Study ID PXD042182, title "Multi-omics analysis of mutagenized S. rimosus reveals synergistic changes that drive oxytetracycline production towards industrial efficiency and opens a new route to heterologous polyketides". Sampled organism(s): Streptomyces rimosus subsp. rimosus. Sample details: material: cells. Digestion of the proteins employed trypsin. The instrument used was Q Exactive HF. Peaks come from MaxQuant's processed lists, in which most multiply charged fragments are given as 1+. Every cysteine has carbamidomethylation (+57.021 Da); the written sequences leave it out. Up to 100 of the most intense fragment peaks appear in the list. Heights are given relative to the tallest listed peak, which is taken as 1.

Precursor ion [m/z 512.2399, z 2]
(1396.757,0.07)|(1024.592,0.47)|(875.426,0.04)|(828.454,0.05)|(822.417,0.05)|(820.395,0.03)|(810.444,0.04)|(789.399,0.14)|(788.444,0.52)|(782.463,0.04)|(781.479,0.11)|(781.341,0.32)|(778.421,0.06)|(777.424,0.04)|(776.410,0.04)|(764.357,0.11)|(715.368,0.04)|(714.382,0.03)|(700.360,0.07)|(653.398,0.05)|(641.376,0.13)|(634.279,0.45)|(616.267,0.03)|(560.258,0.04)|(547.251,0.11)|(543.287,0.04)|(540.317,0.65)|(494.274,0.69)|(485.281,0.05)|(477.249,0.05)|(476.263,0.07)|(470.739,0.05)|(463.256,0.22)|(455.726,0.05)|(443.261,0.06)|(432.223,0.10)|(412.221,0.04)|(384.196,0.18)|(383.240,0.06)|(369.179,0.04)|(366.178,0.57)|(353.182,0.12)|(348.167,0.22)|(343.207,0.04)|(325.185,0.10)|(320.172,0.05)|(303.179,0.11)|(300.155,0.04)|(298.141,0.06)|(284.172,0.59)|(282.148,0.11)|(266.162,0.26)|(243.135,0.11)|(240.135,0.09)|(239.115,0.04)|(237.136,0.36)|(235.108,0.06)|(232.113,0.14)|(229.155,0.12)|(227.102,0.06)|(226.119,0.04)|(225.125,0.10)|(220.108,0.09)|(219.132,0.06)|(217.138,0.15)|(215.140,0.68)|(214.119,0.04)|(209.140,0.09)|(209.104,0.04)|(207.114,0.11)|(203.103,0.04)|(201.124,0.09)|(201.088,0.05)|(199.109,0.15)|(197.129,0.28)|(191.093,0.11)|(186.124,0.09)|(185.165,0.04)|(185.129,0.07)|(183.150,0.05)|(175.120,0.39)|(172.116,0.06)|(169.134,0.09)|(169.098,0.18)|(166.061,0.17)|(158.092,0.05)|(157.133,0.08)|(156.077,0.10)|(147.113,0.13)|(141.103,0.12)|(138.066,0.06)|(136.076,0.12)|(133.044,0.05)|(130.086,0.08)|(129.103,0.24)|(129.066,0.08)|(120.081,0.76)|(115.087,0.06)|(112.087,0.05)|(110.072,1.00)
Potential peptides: {"ELFSDEQR": "99%"}
Modified residues: none | Elemental formula: C43H66N12O17 | Monoisotopic mass: 1022.4669 Da | Error: -1.6 ppm | Bond coverage: 6 of 7 | Source protein: histidine kinase (barA2, A0ABY3Z8S2) | Protein's organism: Streptomyces rimosus
Matched peaks:
175.120,y1 +R
303.179,y2 +Q
432.223,y3 +E
547.251,y4 +D
634.279,y5 +S
781.341,y6 +F
243.135,b2 +EL
158.092,y1-NH3
616.267,y5-H2O
225.125,b2-H2O
215.140,a2
112.087,immonium R-NH3
120.081,immonium F